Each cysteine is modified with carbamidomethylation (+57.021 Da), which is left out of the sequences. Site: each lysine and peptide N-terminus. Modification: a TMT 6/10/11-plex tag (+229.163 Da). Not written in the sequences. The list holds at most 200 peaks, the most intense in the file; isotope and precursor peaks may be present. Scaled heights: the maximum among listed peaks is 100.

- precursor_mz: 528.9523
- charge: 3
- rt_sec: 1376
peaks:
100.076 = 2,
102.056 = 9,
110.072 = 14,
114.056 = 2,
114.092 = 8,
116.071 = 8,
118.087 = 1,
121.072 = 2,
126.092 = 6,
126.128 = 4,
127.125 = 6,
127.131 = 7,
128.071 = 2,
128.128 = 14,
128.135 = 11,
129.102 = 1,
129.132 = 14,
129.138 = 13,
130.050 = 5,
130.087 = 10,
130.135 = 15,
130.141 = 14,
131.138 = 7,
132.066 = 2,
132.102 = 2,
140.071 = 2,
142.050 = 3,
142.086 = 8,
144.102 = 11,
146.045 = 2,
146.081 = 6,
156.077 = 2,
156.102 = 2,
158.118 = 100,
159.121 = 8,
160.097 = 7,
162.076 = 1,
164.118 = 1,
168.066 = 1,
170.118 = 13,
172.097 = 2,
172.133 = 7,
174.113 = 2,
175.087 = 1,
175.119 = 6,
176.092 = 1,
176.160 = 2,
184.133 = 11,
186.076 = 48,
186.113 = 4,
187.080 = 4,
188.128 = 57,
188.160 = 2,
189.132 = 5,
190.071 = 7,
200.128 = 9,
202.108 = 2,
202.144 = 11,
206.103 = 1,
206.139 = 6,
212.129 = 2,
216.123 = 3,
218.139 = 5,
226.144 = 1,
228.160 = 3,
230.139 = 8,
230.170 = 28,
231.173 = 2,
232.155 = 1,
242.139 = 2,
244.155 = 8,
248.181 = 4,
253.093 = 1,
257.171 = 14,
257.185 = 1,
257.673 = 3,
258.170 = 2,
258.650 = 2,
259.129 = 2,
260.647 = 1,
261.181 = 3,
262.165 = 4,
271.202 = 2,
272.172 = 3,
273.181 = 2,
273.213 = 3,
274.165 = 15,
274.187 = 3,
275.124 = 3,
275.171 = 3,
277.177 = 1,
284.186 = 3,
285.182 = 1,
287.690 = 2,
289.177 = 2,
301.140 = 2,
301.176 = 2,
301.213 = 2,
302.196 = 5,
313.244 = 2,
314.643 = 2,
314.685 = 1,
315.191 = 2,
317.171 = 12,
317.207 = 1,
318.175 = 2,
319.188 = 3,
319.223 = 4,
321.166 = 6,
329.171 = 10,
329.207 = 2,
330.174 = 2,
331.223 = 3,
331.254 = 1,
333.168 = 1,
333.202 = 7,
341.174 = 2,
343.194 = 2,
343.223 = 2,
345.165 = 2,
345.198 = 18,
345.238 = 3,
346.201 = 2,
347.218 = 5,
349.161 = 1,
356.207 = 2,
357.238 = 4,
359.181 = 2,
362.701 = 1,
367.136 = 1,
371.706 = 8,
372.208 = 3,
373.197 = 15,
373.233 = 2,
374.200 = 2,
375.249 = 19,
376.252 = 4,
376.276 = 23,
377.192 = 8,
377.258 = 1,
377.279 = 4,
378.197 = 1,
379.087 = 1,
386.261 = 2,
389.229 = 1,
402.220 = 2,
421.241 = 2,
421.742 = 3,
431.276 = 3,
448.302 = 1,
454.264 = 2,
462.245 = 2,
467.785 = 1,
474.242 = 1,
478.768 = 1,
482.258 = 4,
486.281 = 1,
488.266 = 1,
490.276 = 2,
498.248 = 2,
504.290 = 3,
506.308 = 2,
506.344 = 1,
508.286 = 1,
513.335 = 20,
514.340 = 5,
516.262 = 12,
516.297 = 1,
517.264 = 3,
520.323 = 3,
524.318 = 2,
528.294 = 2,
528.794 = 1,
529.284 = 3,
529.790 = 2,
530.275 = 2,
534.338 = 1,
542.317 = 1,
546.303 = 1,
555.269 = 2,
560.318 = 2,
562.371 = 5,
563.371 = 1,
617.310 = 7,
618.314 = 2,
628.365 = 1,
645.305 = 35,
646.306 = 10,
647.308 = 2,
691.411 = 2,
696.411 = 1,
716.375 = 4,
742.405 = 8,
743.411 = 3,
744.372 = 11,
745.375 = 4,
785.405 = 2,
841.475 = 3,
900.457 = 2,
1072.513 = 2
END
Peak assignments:
  102.056 E immonium
  110.072 H immonium
  126.128 reporter ion
  127.125 reporter ion
  127.131 reporter ion
  128.128 reporter ion
  128.135 reporter ion
  129.132 reporter ion
  129.138 reporter ion
  130.135 reporter ion
  130.141 reporter ion
  131.138 reporter ion
  230.170 cleaved tag
  231.173 cleaved tag isotope
  257.171 y2^2
  257.673 y2^2 isotope
  314.685 y3^2
  343.194 y4^2
  345.198 b1
  346.201 b1 isotope
  362.701 y5-H2O^2
  367.136 int. GGDH
  371.706 y5^2
  372.208 y5^2 isotope
  376.276 y1
  377.279 y1 isotope
  402.220 b2
  421.241 y6^2
  488.266 a3
  498.248 b3-H2O
  513.335 y2
  514.340 y2 isotope
  516.262 b3
  517.264 b3 isotope
  617.310 a4
  618.314 a4 isotope
  628.365 y3
  645.305 b4
  646.306 b4 isotope
  647.308 b4 2nd isotope
  716.375 a5
  742.405 y5
  743.411 y5 isotope
  744.372 b5
  745.375 b5 isotope
  841.475 y6
  900.457 b7
  1072.513 b9
Top candidate: DGNEVVGGDHK
Match confidence: 99%
Other contenders: none
Molecular formula: C61[13C]8H111N17[15N]2O23 | Monoisotopic mass: 1583.8309 Da | Error: +2.6 ppm | Intensity explained: 35% | Bond coverage: 10 of 10 | Organism: Mus musculus | Observed mass: 1583.835 Da

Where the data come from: Origin (species): Mus musculus. Conditions of this sample: strain: C57BL/6 background; material: tibialis anterior muscle; health: mixed: healthy and Duchenne muscular dystrophy models; time: 16 weeks of age; multiplexed genotypes: wild type, mdx, mdx52 (3 mice each); fraction: IEF fraction 35. Protease used: trypsin. The instrument in this experiment was Q Exactive; ions were fragmented by HCD.